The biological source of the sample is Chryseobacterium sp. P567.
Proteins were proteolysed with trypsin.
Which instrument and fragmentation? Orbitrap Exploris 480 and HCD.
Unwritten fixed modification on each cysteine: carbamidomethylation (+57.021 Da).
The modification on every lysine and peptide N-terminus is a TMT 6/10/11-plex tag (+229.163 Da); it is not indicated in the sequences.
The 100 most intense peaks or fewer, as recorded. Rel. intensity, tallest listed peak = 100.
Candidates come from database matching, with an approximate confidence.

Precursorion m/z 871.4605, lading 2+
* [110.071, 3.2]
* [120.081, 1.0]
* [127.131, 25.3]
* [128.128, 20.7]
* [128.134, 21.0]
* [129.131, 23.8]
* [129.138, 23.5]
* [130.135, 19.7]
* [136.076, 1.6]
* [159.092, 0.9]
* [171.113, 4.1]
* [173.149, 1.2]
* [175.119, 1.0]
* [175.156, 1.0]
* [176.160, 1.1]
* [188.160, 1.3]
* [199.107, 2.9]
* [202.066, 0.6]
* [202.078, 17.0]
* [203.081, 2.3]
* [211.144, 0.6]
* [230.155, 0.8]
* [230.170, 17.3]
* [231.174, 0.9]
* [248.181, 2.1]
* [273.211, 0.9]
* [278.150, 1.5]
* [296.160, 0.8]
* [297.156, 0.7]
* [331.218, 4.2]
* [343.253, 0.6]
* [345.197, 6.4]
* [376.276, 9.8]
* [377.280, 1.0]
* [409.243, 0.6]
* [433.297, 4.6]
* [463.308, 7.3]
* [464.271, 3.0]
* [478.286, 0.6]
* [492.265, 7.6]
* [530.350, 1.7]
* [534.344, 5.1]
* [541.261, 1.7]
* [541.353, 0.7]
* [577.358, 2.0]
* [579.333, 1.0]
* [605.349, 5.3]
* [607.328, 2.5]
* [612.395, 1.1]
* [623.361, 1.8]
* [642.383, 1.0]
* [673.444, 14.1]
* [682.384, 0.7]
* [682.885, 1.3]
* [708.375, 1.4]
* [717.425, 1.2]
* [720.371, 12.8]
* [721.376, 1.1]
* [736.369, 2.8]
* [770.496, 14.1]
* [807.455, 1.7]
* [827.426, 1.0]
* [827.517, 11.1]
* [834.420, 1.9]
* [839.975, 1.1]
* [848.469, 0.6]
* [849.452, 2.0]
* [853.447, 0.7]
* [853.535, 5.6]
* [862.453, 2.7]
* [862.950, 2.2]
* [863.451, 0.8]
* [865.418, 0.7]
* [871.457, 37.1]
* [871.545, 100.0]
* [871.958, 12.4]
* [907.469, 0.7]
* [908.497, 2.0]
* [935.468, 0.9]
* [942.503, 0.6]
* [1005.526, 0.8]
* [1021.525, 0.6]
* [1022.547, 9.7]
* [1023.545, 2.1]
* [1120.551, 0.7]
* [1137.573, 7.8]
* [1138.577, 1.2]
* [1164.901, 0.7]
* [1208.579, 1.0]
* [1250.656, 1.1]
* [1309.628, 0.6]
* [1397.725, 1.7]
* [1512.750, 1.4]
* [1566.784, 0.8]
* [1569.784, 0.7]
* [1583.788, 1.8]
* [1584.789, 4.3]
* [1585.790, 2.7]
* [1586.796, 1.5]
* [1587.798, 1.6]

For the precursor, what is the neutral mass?
With 1.00728 as the proton mass, (m/z − 1.00728) × 2 = 1740.906 Da.

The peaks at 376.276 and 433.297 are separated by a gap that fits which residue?
The match is glycine (G): gap 57.021, residue mass 57.021.

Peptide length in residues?
Peptide length = 11 residues.

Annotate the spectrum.
immonium F at 120.081, reporter ion at 127.131, reporter ion at 128.128, reporter ion at 128.134, reporter ion at 129.131, reporter ion at 129.138, reporter ion at 130.135, immonium W at 159.092, tag ion at 230.170, tag ion 13C at 231.174, b1 at 345.197, y1 at 376.276, y1 13C at 377.280, y2 at 433.297, a2 at 464.271, b2 at 492.265, y3 at 534.344, a3 at 577.358, b3 at 605.349, b4 at 720.371, b4 13C at 721.376, y5 at 807.455, b5 at 834.420, p-H2O 2+ at 862.453, p-H2O 2+ 13C at 862.950, p-H2O 2+ 13C2 at 863.451, p 2+ at 871.457, p 2+ 13C at 871.958, a6 at 907.469, y6 at 908.497, b6 at 935.468, y7-NH3 at 1005.526, y7 at 1022.547, y7 13C at 1023.545, y8-NH3 at 1120.551, y8 at 1137.573, y8 13C at 1138.577, b8 at 1208.579, y9 at 1250.656, b9 at 1309.628, y10 at 1397.725

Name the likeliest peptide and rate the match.
DFIN[+0.9840]NTSWTGK
Reliability: 0.99